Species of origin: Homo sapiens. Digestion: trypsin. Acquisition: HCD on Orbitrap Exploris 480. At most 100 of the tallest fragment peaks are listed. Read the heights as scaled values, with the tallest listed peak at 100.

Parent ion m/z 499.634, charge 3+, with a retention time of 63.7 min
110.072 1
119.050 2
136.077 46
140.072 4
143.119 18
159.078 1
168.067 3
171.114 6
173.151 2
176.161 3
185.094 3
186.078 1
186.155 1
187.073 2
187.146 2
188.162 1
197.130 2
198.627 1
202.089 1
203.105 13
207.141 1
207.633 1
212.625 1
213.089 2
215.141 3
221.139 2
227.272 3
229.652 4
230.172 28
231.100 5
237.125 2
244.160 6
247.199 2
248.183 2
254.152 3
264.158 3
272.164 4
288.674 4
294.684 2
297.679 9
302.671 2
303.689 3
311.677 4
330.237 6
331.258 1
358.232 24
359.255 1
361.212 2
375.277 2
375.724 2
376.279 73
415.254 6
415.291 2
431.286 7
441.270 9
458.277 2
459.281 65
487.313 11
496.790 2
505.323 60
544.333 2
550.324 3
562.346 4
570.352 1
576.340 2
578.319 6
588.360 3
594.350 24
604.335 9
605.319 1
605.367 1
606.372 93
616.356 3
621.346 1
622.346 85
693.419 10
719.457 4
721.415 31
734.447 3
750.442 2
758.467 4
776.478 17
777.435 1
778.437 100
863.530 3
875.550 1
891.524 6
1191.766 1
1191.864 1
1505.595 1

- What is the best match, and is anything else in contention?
  (tmt)-QTYVGITEK(tmt) - confident, 99%

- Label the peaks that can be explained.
  136.077	imm Y
143.119	int(GI-CO)
171.114	int(GI)
187.146	int(IT-CO)
197.130	int(IT-H2O)
203.105	int(TE-CO)
213.089	int(TE-H2O)
215.141	int(IT)
230.172	tag ion
231.100	int(TE)
244.160	y2-H2O++
254.152	int(GIT-H2O)
272.164	int(GIT)
294.684	y3-H2O++
303.689	y3++
330.237	a1
358.232	b1
359.255	y1-NH3
376.279	y1
431.286	a2
441.270	b2-H2O
459.281	b2
487.313	y2-H2O
505.323	y2
588.360	y3-H2O
594.350	a3
604.335	b3-H2O
605.319	b3-NH3
606.372	y3
622.346	b3
693.419	a4
719.457	y4
721.415	b4
750.442	a5
758.467	y5-H2O
776.478	y5
778.437	b5
863.530	a6
875.550	y6
891.524	b6

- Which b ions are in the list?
  b1, b2, b3, b4, b5 and b6.